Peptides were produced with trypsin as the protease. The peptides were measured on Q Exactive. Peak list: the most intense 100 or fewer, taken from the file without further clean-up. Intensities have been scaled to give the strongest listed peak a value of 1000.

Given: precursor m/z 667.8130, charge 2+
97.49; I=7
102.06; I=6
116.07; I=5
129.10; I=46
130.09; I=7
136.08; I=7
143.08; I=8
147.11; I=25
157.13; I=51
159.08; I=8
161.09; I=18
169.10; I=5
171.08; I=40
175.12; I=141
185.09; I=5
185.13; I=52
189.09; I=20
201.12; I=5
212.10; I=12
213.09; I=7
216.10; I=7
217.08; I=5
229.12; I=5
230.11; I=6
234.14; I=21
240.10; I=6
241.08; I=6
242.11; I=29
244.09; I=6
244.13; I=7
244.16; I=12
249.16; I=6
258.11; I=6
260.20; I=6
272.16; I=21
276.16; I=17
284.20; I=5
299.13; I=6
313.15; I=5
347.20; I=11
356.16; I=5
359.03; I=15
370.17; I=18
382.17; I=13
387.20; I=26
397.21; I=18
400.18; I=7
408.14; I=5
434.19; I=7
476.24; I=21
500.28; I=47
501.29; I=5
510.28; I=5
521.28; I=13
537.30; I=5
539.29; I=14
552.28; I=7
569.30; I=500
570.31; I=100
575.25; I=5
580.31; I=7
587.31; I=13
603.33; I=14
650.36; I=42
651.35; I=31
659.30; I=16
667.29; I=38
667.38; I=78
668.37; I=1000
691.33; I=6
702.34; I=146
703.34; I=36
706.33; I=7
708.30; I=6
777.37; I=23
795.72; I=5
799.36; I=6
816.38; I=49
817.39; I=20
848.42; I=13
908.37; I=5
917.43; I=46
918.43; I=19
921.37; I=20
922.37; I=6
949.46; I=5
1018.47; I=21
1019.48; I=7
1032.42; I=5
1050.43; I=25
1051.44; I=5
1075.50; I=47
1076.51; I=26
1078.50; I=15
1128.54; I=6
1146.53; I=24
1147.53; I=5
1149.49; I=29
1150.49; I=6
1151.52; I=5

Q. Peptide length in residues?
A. A total of 13 residues.

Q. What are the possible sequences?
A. TSAGTTNPEEATR
P(correct): 0.99

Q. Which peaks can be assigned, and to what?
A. 702.34 y6; 175.12 y1; 816.38 y7; 1075.50 y10; 917.43 y8; 171.08 b2-H2O; 703.34 y6 M+1; 242.11 b3-H2O; 1146.53 y11; 476.24 y4; 1018.47 y9; 817.39 y7 M+1; 189.09 b2; 918.43 y8 M+1; 161.09 a2; 276.16 y2; 659.30 parent-NH3++; 212.10 internal-AGT-H2O; 347.20 y3; 400.18 b5-H2O; 1019.48 y9 M+1; 216.10 internal-SAG; 799.36 y7-NH3; 299.13 b4-H2O; 102.06 immonium E; 230.11 internal-AGT; 1128.54 y11-H2O; 1147.53 y11 M+1; 313.15 internal-TNP

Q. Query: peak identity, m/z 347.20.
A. m/z 347.20 = y3; the last 3 residues (ATR), charge 1+.

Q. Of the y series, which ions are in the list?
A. y1, y2, y3, y4, y6, y7, y8, y9, y10 and y11.